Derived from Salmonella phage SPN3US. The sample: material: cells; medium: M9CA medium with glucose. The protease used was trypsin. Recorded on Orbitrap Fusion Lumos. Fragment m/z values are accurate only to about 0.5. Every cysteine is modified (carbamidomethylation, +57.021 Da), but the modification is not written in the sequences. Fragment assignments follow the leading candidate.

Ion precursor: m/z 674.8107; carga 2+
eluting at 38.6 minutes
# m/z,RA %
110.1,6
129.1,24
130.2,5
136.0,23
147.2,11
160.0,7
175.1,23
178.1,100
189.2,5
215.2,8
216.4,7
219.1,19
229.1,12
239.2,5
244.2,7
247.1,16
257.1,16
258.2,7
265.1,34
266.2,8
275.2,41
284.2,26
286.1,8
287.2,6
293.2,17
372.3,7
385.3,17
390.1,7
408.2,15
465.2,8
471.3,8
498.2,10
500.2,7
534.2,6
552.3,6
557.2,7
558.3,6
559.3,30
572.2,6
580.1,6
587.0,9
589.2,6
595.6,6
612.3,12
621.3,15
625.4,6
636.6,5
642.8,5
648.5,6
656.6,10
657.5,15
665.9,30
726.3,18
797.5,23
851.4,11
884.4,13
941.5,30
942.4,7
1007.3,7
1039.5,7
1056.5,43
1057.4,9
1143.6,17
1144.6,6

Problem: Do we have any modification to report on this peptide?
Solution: Yes, acetylation on the N-terminus.

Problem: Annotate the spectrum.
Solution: y1 147.2 | y2 284.2 | y3 385.3 | y4 498.2 | y5 612.3 | y6 726.3 | y7 797.5 | y8 884.4 | y9 941.5 | y9^2+ 471.3 | y10 1056.5 | y11 1143.6 | y11^2+ 572.2 | b2 293.2 | b3 408.2 | b4 465.2 | b5 552.3 | b8 851.4 | y1-18 129.1 | y10-17 1039.5 | b2-18 275.2 | b3-18 390.1 | b5-18 534.2 | a1 178.1 | a2 265.1 | parent-18^2+ 665.9 | immonium H 110.1 | immonium Y 136.0 | y9 M+1 942.4 | y10 M+1 1057.4 | y11 M+1 1144.6

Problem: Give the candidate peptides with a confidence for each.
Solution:
1. (ac)-YSDGSANNLTHK, good, 85%
2. another sequence or form, speculative, 15%

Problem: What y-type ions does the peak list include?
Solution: y1, y2, y3, y4, y5, y6, y7, y8, y9, y10 and y11.

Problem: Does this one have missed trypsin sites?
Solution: None.